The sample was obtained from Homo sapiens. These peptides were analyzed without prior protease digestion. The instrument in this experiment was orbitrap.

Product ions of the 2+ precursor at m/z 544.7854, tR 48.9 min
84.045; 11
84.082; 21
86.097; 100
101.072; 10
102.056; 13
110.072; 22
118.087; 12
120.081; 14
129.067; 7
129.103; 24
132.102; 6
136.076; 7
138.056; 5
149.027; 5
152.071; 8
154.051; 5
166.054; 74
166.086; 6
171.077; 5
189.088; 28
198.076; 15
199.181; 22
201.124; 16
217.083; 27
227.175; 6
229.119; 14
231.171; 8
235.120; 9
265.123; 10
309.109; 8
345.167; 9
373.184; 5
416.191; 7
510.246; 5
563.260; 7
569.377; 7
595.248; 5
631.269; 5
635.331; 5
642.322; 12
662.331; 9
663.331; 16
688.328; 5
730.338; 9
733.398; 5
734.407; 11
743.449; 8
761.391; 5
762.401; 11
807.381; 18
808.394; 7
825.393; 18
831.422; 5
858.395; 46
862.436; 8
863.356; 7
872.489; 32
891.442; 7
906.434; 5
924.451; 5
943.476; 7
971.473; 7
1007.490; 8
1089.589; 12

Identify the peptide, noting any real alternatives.
  SEEERVQIV (prob. 0.99)

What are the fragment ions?
86.097 is imm L/I | 858.395 is b7 | 872.489 is y7 | 189.088 is a2 | 217.083 is b2 | 102.056 is imm E | 118.087 is y1 | 84.045 is imm E-H2O | 101.072 is imm Q | 730.338 is b6 | 231.171 is y2 | 743.449 is y6 | 971.473 is b8 | 631.269 is b5

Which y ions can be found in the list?
y1, y2, y6 and y7.

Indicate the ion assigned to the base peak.
The ion observed at m/z 86.097 is imm L/I. It represents the immonium ion of leucine or isoleucine.

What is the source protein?
NFX1-type zinc finger-containing protein 1 (ZNFX1, Q9P2E3), residues 1828 to 1836.